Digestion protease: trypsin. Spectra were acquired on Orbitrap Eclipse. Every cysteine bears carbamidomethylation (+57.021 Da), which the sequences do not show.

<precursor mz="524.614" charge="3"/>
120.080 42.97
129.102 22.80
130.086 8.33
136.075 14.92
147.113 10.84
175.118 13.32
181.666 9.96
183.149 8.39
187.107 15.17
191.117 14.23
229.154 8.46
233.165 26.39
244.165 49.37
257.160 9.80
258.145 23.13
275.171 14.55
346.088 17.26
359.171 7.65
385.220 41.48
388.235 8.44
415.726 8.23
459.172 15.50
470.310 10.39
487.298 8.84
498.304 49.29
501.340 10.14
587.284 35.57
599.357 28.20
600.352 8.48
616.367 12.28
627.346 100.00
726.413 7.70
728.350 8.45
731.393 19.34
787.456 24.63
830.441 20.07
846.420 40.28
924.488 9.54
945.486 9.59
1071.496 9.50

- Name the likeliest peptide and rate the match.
  RVEIEVDDDLIQK - high, 99%

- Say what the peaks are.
  b(5) at 627.346; b(4) at 498.304; b(2)-NH3++ at 120.080; b(3) at 385.220; y(7) at 846.420; y(2)-NH3 at 258.145; y(1)-H2O at 129.102; y(6) at 731.393; internal DDD at 346.088; internal EVDD at 459.172; y(2) at 275.171; y(5) at 616.367; y(1) at 147.113; a(4) at 470.310; y(4) at 501.340; y(2)-H2O at 257.160; y(8) at 945.486; b(9) at 1071.496; y(1)-NH3 at 130.086; b(6) at 726.413

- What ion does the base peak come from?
  The ion observed at m/z 627.346 is b(5). It represents the first 5 residues (RVEIE), charge 1+.

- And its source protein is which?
  Uncharacterized protein Rv0634A (Rv0634A, P9WKS5), residues 17 to 29.

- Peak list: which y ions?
  y1, y2, y4, y5, y6, y7 and y8.